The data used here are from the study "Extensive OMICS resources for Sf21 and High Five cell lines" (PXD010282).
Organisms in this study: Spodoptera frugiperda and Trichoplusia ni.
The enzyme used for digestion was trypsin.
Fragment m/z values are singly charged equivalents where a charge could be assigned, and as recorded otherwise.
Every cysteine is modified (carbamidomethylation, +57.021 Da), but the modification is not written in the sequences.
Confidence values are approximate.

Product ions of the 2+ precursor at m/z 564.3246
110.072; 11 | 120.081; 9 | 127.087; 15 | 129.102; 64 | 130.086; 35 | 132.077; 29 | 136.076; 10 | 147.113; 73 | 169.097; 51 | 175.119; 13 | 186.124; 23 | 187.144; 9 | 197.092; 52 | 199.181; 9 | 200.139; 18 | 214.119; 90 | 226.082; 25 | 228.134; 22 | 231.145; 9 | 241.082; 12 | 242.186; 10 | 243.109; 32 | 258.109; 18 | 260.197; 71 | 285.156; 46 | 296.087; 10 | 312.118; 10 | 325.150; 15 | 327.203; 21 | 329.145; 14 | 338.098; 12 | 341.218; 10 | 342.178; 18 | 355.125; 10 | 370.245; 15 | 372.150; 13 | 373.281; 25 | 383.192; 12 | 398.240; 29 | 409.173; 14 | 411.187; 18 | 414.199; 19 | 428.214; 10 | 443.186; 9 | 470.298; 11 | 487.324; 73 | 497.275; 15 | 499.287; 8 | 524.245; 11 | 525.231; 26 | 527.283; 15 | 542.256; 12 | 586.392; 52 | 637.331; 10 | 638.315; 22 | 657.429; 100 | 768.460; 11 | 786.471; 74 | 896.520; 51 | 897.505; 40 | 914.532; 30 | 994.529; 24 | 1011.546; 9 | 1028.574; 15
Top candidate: VNQEAVNILK
Certainty: very high
Runners-up: nothing close
Modifications: none | Mass error: +0.0 ppm | Intensity explained: 76% | Cleavage: one end was not made by the enzyme | Residues the ladder does not order: none
Labelled peaks: 129.102 = y1-H2O, 130.086 = y1-NH3, 147.113 = y1, 186.124 = a2, 197.092 = b2-NH3, 200.139 = internal NI-CO, 214.119 = b2, 228.134 = internal NI, 242.186 = y2-H2O, 243.109 = internal NQ, 258.109 = internal QE, 260.197 = y2, 285.156 = internal AVN, 325.150 = b3-NH3, 327.203 = internal VNI, 329.145 = internal QEA, 341.218 = internal NIL, 342.178 = b3, 372.150 = internal NQE, 373.281 = y3, 398.240 = internal AVNI, 414.199 = internal EAVN, 428.214 = internal QEAV, 443.186 = internal NQEA, 470.298 = y4-NH3, 487.324 = y4, 524.245 = b5-H2O, 525.231 = b5-NH3, 542.256 = b5, 586.392 = y5, 657.429 = y6, 768.460 = y7-H2O, 786.471 = y7, 896.520 = y8-H2O, 897.505 = y8-NH3, 914.532 = y8, 1011.546 = y9-NH3, 1028.574 = y9